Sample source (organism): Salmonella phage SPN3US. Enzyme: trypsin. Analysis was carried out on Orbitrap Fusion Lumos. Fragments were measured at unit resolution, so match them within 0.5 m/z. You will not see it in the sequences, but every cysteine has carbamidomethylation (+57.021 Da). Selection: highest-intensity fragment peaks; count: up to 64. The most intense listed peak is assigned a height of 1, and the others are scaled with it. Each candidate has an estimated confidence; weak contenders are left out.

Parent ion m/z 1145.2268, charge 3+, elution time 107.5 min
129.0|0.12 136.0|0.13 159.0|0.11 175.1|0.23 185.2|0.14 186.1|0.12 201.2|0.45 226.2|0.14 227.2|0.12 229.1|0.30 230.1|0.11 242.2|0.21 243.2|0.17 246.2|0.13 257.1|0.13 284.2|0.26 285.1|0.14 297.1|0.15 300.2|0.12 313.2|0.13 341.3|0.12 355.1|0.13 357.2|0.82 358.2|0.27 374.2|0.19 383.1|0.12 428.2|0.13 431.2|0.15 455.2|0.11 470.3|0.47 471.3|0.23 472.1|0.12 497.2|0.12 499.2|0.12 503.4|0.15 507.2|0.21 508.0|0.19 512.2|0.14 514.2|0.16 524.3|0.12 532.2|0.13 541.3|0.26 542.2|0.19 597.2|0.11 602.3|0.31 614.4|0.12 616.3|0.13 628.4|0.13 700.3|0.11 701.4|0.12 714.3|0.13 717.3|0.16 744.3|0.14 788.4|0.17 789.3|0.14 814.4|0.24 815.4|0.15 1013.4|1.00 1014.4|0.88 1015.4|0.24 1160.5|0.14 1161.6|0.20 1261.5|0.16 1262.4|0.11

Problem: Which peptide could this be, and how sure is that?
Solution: DIQLASGELEPWFTTVANEATFPQADVEQAR
ID confidence: high

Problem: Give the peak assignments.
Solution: y9 = 1013.4 | b3 = 357.2 | b4 = 470.3 | a2 = 201.2 | y5 = 602.3 | b2 = 229.1 | b3 isotope = 358.2 | b5 = 541.3 | b8 = 814.4 | y1 = 175.1 | y3 = 374.2 | y7 = 788.4 | y6 = 717.3 | y11 = 1261.5 | b8 isotope = 815.4 | y10 = 1160.5 | b6 = 628.4 | y2 = 246.2 | b5-NH3 = 524.3 | Imm-W = 159.0 | y6-NH3 = 700.3 | y11 isotope = 1262.4